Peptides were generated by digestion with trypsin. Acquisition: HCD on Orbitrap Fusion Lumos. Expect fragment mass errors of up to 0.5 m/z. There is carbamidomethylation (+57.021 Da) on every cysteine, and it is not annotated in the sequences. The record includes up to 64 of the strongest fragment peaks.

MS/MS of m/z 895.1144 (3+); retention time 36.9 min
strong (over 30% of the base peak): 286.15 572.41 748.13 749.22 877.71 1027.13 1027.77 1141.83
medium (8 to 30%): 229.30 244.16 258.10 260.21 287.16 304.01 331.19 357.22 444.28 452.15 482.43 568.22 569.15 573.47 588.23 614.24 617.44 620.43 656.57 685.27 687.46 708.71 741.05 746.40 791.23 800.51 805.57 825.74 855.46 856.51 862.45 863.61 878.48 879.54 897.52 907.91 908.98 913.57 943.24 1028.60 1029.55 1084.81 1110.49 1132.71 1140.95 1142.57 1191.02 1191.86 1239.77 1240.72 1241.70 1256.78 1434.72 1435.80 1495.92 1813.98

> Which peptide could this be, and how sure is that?
  ATMVNNPAASEYDKYDLIDGAIAIK	99%

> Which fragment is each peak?
y2 = 260.21, y3 = 331.19, y4 = 444.28, y5(2+) = 258.10, y6 = 572.41, y7 = 687.46, y8 = 800.51, y9 = 913.57, y10 = 1028.60, y13 = 1434.72, y16 = 1813.98, y16(2+) = 907.91, y17(2+) = 943.24, y19(2+) = 1027.13, y19(3+) = 685.27, y21(2+) = 1140.95, y22(2+) = 1191.02, b3 = 304.01, b3-18 = 286.15, b6-17 = 614.24, y6 M+1 = 573.47, y10 M+1 = 1029.55, y13 M+1 = 1435.80